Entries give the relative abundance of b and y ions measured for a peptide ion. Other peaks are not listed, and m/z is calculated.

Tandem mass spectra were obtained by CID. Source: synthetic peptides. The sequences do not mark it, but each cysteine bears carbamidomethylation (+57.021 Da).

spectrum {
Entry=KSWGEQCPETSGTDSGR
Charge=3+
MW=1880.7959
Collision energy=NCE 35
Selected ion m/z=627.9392
m/e|rel. int.|Annotation
216.1343|45|b(2)
319.1725|114|y(3)
358.6718|45|b(6)^2+
390.6778|136|y(8)^2+
402.2136|68|b(3)
434.1994|182|y(4)
438.6871|227|b(7)^2+
459.2350|45|b(4)
487.2134|45|b(8)^2+
503.7254|681|y(10)^2+
535.2471|250|y(5)
551.7347|409|b(9)^2+
583.7408|318|y(11)^2+
588.2776|295|b(5)
592.2686|840|y(6)
602.2586|999|b(10)^2+
645.7746|295|b(11)^2+
647.7700|91|y(12)^2+
674.2853|182|b(12)^2+
679.3005|659|y(7)
712.2913|45|y(13)^2+
716.3362|318|b(6)
724.8091|136|b(13)^2+
740.8021|68|y(14)^2+
780.3483|500|y(8)
782.3226|114|b(14)^2+
825.8387|91|b(15)^2+
833.8417|68|y(15)^2+
876.3669|885|b(7)
877.3577|477|y(16)^2+
909.3908|23|y(9)
1006.4436|159|y(10)
1102.4623|114|b(9)
1203.5099|23|b(10)
}

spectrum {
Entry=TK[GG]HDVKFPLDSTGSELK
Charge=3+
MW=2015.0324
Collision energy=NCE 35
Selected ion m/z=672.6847
m/e|rel. int.|Annotation
241.1295|70|b(3)^2+
260.1969|180|y(2)
317.6740|10|y(6)^2+
344.1928|180|b(2)
389.2395|30|y(3)
412.2247|100|b(6)^2+
475.2455|60|y(9)^2+
476.2715|30|y(4)
481.2518|70|b(3)
485.7589|470|b(7)^2+
523.7719|849|y(10)^2+
533.2930|100|y(5)
534.2853|170|b(8)^2+
590.8273|390|b(9)^2+
596.2787|310|b(4)
597.3060|579|y(11)^2+
634.3406|330|y(6)
648.3408|280|b(10)^2+
661.3535|280|y(12)^2+
691.8568|40|b(11)^2+
695.3471|240|b(5)
710.8878|500|y(13)^2+
721.3727|370|y(7)
742.3806|90|b(12)^2+
768.4012|160|y(14)^2+
770.8914|40|b(13)^2+
814.4073|90|b(14)^2+
823.4421|170|b(6)
836.3996|999|y(8)
878.9286|689|b(15)^2+
935.4707|100|b(16)^2+
949.4836|200|y(9)
970.5105|240|b(7)
1046.5364|559|y(10)
1180.6473|20|b(9)
1193.6049|110|y(11)
1321.6998|10|y(12)
1420.7682|10|y(13)
}

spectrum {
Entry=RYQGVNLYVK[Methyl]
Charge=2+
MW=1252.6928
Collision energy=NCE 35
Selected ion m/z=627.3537
m/e|rel. int.|Annotation
260.1969|270|y(2)
302.6637|80|b(5)^2+
320.1717|10|b(2)
325.6972|20|y(5)^2+
359.6852|70|b(6)^2+
416.2272|360|b(7)^2+
423.2602|220|y(3)
448.2303|40|b(3)
497.7589|60|b(8)^2+
505.2518|50|b(4)
536.3442|100|y(4)
547.2931|20|b(9)^2+
549.3031|30|y(9)^2+
604.3202|240|b(5)
650.3872|80|y(5)
718.3631|490|b(6)
749.4556|20|y(6)
806.4771|160|y(7)
831.4471|839|b(7)
934.5356|140|y(8)
994.5105|939|b(8)
1093.5789|999|b(9)
1097.5990|290|y(9)
}

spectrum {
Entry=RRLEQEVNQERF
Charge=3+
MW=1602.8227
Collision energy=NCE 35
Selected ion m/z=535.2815
m/e|rel. int.|Annotation
278.1717|278|b(4)^2+
322.1874|278|y(2)
342.2010|166|b(5)^2+
406.7223|666|b(6)^2+
451.2299|111|y(3)
456.2565|222|b(7)^2+
461.2249|111|y(7)^2+
513.2780|278|b(8)^2+
555.3362|56|b(4)
577.3073|278|b(9)^2+
579.2885|166|y(4)
641.8286|999|b(10)^2+
693.3315|500|y(5)
792.3999|278|y(6)
921.4424|56|y(7)
1049.5011|111|y(8)
}

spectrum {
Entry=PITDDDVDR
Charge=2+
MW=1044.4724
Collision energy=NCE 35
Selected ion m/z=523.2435
m/e|rel. int.|Annotation
175.1190|40|y(1)
211.1441|150|b(2)
290.1459|10|y(2)
312.1918|50|b(3)
389.2143|120|y(3)
427.2187|60|b(4)
474.7171|10|y(8)^2+
504.2412|90|y(4)
542.2457|40|b(5)
619.2682|90|y(5)
657.2726|40|b(6)
734.2952|130|y(6)
835.3428|999|y(7)
871.3680|50|b(8)
948.4269|60|y(8)
}

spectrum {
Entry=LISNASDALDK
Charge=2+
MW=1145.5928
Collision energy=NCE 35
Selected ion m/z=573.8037
m/e|rel. int.|Annotation
227.1754|220|b(2)
262.1397|40|y(2)
314.2074|40|b(3)
375.2238|20|y(3)
417.2036|10|y(8)^2+
428.2504|20|b(4)
446.2609|30|y(4)
460.7196|70|y(9)^2+
499.2875|90|b(5)
517.2617|50|y(10)^2+
561.2878|80|y(5)
648.3199|220|y(6)
701.3464|20|b(7)
719.3570|90|y(7)
772.3835|30|b(8)
833.4000|90|y(8)
885.4677|30|b(9)
920.4319|999|y(9)
1000.4946|50|b(10)
1033.5160|10|y(10)
}

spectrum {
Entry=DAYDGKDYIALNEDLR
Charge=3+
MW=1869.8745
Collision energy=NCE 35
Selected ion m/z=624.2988
m/e|rel. int.|Annotation
187.0713|10|b(2)
288.2030|180|y(2)
323.6614|40|y(5)^2+
350.1347|40|b(3)
380.2034|140|y(6)^2+
403.2299|150|y(3)
415.7220|150|y(7)^2+
464.6878|40|b(8)^2+
465.1616|50|b(4)
472.2640|40|y(8)^2+
521.2298|230|b(9)^2+
522.1830|170|b(5)
532.2725|240|y(4)
556.7484|609|b(10)^2+
611.3091|20|y(10)^2+
613.2904|519|b(11)^2+
646.3155|999|y(5)
650.2780|30|b(6)
670.3119|130|b(12)^2+
703.8674|70|y(12)^2+
734.8332|230|b(13)^2+
759.3995|340|y(6)
761.3808|230|y(13)^2+
765.3050|10|b(7)
792.3466|110|b(14)^2+
830.4366|330|y(7)
842.9125|320|y(14)^2+
848.8887|140|b(15)^2+
878.4310|10|y(15)^2+
928.3683|310|b(8)
1041.4524|260|b(9)
1112.4895|410|b(10)
1225.5735|30|b(11)
}

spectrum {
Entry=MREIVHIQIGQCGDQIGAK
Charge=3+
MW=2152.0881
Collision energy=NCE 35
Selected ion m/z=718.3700
m/e|rel. int.|Annotation
218.1499|20|y(2)
275.1714|100|y(3)
288.1489|20|b(2)
316.1741|10|y(6)^2+
344.6848|20|y(7)^2+
383.7051|310|b(6)^2+
388.2554|60|y(4)
417.1915|30|b(3)
424.7002|20|y(8)^2+
440.2471|210|b(7)^2+
488.7295|20|y(9)^2+
504.2764|999|b(8)^2+
516.3140|120|y(5)
517.2402|30|y(10)^2+
530.2755|60|b(4)
560.8184|440|b(9)^2+
573.7822|70|y(11)^2+
589.3292|220|b(10)^2+
629.3439|529|b(5)
631.3409|60|y(6)
637.8115|80|y(12)^2+
653.3585|180|b(11)^2+
688.3624|290|y(7)
694.3536|150|y(13)^2+
733.3738|80|b(12)^2+
761.8845|40|b(13)^2+
762.8830|140|y(14)^2+
766.4028|559|b(6)
812.4172|60|y(15)^2+
819.3979|240|b(14)^2+
848.3931|240|y(8)
868.9592|30|y(16)^2+
879.4869|330|b(7)
883.4272|260|b(15)^2+
933.4805|60|y(17)^2+
939.9693|240|b(16)^2+
968.4800|120|b(17)^2+
976.4517|70|y(9)
1003.9986|270|b(18)^2+
1007.5455|100|b(8)
1011.5311|30|y(18)^2+
1033.4731|779|y(10)
1120.6295|40|b(9)
1146.5571|380|y(11)
1177.6510|30|b(10)
1274.6157|170|y(12)
1305.7096|10|b(11)
1387.6998|30|y(13)
}

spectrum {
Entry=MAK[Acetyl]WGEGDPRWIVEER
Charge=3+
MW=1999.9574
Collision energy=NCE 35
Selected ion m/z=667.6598
m/e|rel. int.|Annotation
304.1616|20|y(2)
373.1904|110|b(3)
542.7985|999|y(8)^2+
559.2697|40|b(4)
600.3120|60|y(9)^2+
616.2912|10|b(5)
628.8228|30|y(10)^2+
693.3441|10|y(11)^2+
721.8548|180|y(12)^2+
745.3338|20|b(6)
814.8944|330|y(13)^2+
849.4089|10|b(14)^2+
899.9472|70|y(14)^2+
917.3822|210|b(8)
935.4658|40|y(15)^2+
1084.5898|10|y(8)
}

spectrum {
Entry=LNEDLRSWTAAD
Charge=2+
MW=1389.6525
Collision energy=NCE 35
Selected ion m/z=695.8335
m/e|rel. int.|Annotation
205.0819|30|y(2)
228.1343|40|b(2)
276.1190|60|y(3)
357.1768|40|b(3)
371.1981|50|b(6)^2+
377.1667|80|y(4)
403.6932|10|y(7)^2+
460.2352|20|y(8)^2+
472.2038|80|b(4)
507.7538|20|b(8)^2+
517.7487|50|y(9)^2+
558.2776|120|b(9)^2+
563.2460|160|y(5)
582.2700|50|y(10)^2+
585.2878|509|b(5)
593.7962|340|b(10)^2+
629.3148|999|b(11)^2+
639.2914|80|y(11)^2+
650.2780|609|y(6)
741.3890|210|b(6)
806.3792|160|y(7)
828.4210|110|b(7)
919.4632|150|y(8)
1014.5003|380|b(8)
1034.4901|90|y(9)
1115.5480|320|b(9)
1163.5327|110|y(10)
1186.5851|220|b(10)
}